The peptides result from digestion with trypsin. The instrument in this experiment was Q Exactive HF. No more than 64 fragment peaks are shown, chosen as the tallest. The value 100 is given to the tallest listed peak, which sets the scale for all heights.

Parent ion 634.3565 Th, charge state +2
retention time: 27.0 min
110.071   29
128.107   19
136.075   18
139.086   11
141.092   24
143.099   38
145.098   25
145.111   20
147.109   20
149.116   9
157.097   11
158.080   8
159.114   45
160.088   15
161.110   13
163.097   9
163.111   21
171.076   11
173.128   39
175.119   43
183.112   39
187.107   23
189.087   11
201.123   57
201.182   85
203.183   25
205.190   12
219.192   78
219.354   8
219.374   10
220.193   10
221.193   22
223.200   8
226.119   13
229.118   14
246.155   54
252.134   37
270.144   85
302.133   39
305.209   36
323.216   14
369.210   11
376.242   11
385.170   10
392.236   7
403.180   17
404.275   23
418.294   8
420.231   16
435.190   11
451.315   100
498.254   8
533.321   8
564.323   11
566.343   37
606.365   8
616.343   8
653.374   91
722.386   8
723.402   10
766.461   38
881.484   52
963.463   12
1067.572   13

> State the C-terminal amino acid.
K = lysine.

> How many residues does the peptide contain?
Residues: 9.

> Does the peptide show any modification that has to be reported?
Yes, the peptide bears an iTRAQ 8-plex tag on K9.

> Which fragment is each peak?
451.315 [y1], 566.343 [y2], 653.374 [y3], 766.461 [y4], 881.484 [y5], 201.123 [b2], 183.112 [b2-18], 270.144 [b3-18], 369.210 [b4-18], 173.128 [a2], 302.133 [int(SVD)], 403.180 [int(TSVD)], 305.209 [intact tag]

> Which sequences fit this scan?
1. VTSVDLSDK(itraq8), 0.99